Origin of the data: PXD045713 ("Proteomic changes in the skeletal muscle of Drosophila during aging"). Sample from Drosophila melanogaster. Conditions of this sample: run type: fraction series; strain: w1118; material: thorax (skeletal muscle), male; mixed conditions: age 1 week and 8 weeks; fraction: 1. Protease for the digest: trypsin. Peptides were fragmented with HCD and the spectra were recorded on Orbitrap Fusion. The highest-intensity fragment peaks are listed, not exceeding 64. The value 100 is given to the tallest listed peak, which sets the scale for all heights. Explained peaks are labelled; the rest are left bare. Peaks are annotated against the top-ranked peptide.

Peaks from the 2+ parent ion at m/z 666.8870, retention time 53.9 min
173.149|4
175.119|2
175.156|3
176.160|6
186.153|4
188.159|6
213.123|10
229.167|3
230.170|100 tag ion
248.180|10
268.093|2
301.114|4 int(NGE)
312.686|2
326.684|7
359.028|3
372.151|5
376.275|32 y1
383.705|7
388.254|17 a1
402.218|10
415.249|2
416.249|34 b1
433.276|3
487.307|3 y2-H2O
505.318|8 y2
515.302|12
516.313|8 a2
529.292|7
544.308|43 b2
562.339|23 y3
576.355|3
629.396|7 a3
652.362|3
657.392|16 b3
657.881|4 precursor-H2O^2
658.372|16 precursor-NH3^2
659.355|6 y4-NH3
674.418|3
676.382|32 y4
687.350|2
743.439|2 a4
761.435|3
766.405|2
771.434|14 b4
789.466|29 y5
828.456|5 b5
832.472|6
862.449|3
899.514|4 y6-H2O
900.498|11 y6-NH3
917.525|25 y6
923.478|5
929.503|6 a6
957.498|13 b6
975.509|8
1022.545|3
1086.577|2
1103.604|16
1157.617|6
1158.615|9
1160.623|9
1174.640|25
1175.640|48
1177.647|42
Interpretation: [TMT6plex]-WQLNGEK[TMT6plex], probability 0.99
Theoretical neutral mass: 1331.7603 Da
Error: -0.7 ppm
Explained intensity: 60%
Cleavages seen: 6 of 6
Residues whose order the peaks leave open: none